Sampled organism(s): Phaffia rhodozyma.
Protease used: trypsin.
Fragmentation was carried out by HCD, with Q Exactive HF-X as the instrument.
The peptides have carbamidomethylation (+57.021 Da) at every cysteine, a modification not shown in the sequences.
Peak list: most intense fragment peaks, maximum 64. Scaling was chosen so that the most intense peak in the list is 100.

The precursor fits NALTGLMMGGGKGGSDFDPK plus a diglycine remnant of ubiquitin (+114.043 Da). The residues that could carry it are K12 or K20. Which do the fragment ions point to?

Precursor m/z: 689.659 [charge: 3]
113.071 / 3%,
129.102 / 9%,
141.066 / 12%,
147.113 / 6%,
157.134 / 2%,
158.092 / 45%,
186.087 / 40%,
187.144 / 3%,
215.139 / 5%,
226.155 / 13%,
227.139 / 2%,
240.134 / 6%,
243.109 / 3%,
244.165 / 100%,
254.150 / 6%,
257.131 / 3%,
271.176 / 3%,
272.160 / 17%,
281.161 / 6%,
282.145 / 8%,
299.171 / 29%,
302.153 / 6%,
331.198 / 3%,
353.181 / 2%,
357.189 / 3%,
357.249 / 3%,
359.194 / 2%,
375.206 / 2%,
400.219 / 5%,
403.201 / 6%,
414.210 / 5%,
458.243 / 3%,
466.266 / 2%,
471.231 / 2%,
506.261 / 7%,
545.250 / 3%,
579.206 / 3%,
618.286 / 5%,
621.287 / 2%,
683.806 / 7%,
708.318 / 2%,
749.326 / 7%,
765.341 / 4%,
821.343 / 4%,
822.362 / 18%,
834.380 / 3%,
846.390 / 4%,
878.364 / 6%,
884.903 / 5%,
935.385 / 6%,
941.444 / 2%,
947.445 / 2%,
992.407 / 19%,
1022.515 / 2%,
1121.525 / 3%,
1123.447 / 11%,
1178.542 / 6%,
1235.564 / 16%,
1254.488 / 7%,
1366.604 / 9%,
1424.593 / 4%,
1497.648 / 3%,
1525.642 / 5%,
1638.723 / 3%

What is seen for y1 at 147.113, y2 at 244.165 and y4 at 506.261 fits K12 and does not fit K20. The modified site is K12, giving NALTGLMMGGGK(gg)GGSDFDPK.

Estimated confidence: very strong
Annotation:
147.11  y1
244.17  y2
359.19  y3
506.26  y4
621.29  y5
708.32  y6
765.34  y7
822.36  y8
1121.53  y10
1178.54  y11
1235.56  y12
618.29  y12++
1366.60  y13
683.81  y13++
1497.65  y14
749.33  y14++
834.38  y16++
884.90  y17++
941.44  y18++
186.09  b2
299.17  b3
400.22  b4
129.10  y1-H2O
226.16  y2-H2O
227.14  y2-NH3
281.16  b3-H2O
282.15  b3-NH3
158.09  a2
271.18  a3
187.14  int(LT-CO)
215.14  int(LT)
254.15  int(LTG-H2O)
272.16  int(LTG)
302.15  int(GLM)
357.19  int(GGK(gg))
403.20  int(TGLM)
414.21  int(GGGK(gg))